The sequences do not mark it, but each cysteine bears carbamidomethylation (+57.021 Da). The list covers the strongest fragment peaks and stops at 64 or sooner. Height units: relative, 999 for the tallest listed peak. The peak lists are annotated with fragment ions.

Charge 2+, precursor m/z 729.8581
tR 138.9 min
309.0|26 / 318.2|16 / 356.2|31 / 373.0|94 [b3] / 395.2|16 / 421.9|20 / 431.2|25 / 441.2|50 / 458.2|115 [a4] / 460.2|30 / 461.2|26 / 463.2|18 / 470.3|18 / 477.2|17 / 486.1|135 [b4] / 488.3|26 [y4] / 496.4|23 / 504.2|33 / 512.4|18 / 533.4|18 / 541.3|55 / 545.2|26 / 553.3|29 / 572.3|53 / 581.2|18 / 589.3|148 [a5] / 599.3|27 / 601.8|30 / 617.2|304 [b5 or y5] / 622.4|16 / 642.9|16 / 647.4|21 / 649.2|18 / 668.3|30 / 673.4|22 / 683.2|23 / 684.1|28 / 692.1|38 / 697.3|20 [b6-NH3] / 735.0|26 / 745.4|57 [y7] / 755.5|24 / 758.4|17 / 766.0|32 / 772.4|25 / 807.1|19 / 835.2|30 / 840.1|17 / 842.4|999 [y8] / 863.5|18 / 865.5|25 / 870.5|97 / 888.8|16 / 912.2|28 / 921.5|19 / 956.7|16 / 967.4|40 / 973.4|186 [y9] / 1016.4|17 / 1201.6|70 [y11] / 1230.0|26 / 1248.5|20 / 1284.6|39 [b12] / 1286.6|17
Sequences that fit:
#1 WADIMPGAEEAIR	0.99
Mods: none
Molecular formula: C64H99N17O20S
Theoretical neutral mass: 1457.6973 Da
Bonds covered: 7 of 12
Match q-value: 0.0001
Observed mass: 1457.702 Da

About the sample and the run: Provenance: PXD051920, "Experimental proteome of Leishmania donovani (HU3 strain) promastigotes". The sample material stems from Leishmania donovani. Recorded for this sample: strain: HU3; material: promastigote cells; time: mid-logarithmic growth phase; medium: RPMI with 10% fetal bovine serum and hemin. Digested with trypsin. Instrument | LTQ Orbitrap Velos. Low-resolution MS/MS; allow 0.5 m/z on fragment masses.